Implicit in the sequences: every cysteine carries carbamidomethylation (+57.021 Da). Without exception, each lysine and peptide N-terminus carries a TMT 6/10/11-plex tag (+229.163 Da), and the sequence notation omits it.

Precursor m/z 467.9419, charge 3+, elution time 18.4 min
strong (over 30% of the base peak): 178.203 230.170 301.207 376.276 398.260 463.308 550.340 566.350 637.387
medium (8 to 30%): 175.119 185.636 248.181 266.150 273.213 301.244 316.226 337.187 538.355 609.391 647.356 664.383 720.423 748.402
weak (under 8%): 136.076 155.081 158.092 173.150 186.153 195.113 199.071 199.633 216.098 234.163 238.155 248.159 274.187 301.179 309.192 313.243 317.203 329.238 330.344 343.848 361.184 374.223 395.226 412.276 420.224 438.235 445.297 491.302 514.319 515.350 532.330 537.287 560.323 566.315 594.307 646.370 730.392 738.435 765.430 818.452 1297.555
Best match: APPAATNSSK
Reliability: 99%
Elemental formula: C55[13C]8H106N14[15N]2O19; Explained intensity: 72%; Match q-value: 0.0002; From protein: Nucleolar transcription factor 1 (Ubtf, P25976); Residues: 550-559; Species: Mus musculus; Precursor neutral mass: 1400.804 Da; Order not shown by the fragments: P3-A4
Assigned peaks: 195.113 int PP; 216.098 int TN; 230.170 cleaved tag; 266.150 int PPA; 273.213 a1; 301.207 b1; 337.187 int PPAA; 376.276 y1; 398.260 b2; 438.235 int PPAAT; 445.297 y2-H2O; 463.308 y2; 532.330 y3-H2O; 538.355 a4; 550.340 y3; 566.350 b4; 609.391 a5; 637.387 b5; 646.370 y4-H2O; 647.356 y4-NH3; 664.383 y4; 720.423 b6-H2O; 738.435 b6; 748.402 y5-NH3; 765.430 y5; 818.452 y6-H2O

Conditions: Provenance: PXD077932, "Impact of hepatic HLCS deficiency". The sample was obtained from Mus musculus. Conditions of this sample: run type: fraction series; material: liver; genotype: Hlcs floxed; time: 24 h fasted; tmt mix: eGFP-injected control and iCre-injected Hlcs liver knockout; fraction: 2. Digestion was done with trypsin. Instrument: Orbitrap Fusion Lumos, HCD.